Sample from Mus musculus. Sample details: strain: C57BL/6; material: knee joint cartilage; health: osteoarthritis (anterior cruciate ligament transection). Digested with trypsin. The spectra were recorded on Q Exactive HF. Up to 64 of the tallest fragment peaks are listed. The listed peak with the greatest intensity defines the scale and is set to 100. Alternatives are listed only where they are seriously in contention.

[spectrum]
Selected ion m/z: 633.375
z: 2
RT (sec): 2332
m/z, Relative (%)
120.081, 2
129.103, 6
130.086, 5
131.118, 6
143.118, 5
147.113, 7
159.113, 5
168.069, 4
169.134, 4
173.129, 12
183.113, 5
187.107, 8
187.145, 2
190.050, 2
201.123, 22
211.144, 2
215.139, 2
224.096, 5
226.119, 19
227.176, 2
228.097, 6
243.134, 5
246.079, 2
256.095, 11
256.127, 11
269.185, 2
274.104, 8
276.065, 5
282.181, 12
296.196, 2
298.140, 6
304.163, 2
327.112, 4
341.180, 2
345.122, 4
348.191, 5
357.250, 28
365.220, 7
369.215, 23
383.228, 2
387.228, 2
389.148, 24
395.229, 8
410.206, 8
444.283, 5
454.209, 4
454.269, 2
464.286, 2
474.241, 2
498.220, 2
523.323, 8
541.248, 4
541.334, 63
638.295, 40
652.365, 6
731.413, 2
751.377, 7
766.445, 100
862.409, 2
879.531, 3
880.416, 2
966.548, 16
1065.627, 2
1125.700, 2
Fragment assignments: {"129.103": "y1-H2O", "130.086": "y1-NH3", "147.113": "y1", "159.113": "SV-CO internal", "173.129": "a2", "183.113": "b2-H2O", "187.107": "SV internal", "201.123": "b2", "211.144": "IP internal", "226.119": "PQ internal", "282.181": "b3-H2O", "357.250": "y3", "369.215": "b4-H2O", "387.228": "b4", "395.229": "PSPL internal", "410.206": "PQPS internal", "444.283": "y4", "523.323": "y5-H2O", "541.334": "y5", "652.365": "y6-NH3", "766.445": "y7", "879.531": "y8", "1065.627": "y10"}
Possible identities: {"LSVSIPQPSPLK": "confident, 99%"}
PTMs: none
Calculated mass: 1264.7391 Da
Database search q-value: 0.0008
Protein match: Aggrecan core protein (Acan, Q61282)
Position in protein: 29-40
Species: Mus musculus
Observed mass: 1264.735 Da
Specificity: one end was not made by the enzyme
Order taken from the database: L1-S2, V3-S4, P6-Q7, P10-L11